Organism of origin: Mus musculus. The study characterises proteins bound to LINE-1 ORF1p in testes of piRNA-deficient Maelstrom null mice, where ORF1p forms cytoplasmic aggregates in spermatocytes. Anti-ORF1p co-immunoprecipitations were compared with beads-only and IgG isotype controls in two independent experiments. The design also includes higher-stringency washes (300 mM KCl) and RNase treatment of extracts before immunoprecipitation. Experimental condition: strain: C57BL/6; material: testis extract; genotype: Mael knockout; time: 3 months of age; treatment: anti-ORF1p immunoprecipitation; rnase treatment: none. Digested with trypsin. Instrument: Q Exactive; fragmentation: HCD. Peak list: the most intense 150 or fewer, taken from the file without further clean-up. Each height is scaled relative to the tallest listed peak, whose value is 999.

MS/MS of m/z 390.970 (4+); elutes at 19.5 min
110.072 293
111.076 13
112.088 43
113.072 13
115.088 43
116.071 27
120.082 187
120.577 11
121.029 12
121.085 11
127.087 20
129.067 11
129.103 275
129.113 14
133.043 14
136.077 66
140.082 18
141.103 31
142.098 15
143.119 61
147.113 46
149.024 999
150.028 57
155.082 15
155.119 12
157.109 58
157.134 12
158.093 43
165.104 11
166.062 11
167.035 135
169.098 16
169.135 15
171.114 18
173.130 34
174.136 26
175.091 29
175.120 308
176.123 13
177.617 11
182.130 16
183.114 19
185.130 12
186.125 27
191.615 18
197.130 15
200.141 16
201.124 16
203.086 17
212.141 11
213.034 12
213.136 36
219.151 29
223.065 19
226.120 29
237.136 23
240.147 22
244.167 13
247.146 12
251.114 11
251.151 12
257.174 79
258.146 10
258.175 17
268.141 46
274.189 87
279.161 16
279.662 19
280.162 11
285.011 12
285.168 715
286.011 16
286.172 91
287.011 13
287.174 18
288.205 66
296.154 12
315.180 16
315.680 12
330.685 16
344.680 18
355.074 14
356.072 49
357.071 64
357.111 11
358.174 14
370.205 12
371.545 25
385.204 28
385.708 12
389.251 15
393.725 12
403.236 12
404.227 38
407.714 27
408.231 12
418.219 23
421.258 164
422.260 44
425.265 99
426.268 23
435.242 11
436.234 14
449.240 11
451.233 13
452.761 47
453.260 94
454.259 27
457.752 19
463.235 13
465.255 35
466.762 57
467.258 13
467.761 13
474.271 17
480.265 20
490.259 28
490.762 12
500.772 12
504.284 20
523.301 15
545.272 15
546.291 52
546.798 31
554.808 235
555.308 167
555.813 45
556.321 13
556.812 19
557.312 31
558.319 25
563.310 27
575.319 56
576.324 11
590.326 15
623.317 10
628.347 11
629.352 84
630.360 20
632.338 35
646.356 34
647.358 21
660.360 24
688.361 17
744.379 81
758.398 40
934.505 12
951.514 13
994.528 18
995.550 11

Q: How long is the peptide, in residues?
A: The peptide has 13 residues.

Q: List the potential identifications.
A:
* RQPAPPREAHFVR, 99%

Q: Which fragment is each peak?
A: [(175.12, "y1"), (274.19, "y2"), (421.26, "y3"), (279.66, "y4²⁺"), (629.35, "y5"), (315.18, "y5²⁺"), (758.40, "y6"), (457.75, "y7²⁺"), (554.81, "y9²⁺"), (370.21, "y9³⁺"), (590.33, "y10²⁺"), (285.17, "b2"), (191.62, "b3²⁺"), (453.26, "b4"), (466.76, "b8²⁺"), (157.11, "y1-H2O"), (158.09, "y1-NH3"), (404.23, "y3-NH3"), (449.24, "y7-NH3²⁺"), (994.53, "y8-NH3"), (546.29, "y9-NH3²⁺"), (268.14, "b2-NH3"), (436.23, "b4-NH3"), (393.73, "b7-NH3²⁺"), (129.11, "a1"), (257.17, "a2"), (425.27, "a4"), (141.10, "internal-PA-CO"), (169.10, "internal-PA"), (219.15, "internal-FV-CO"), (226.12, "internal-QP"), (247.15, "internal-FV"), (688.36, "internal-PPREAH"), (110.07, "imm. H"), (112.09, "imm. R-NH3"), (120.08, "imm. F"), (111.08, "imm. H+i"), (121.09, "imm. F+i"), (176.12, "y1+i"), (280.16, "y4²⁺+i"), (286.17, "b2+i"), (287.17, "b2+2i"), (315.68, "y5²⁺+i"), (422.26, "y3+i"), (426.27, "a4+i"), (546.80, "y9-NH3²⁺+i"), (555.31, "y9²⁺+i"), (555.81, "y9²⁺+2i"), (630.36, "y5+i")]

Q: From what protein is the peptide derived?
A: Large ribosomal subunit protein eL21 (Rpl21, O09167), residues 130 to 142.

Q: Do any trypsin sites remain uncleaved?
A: Count: 2. Location: after R1 and R7.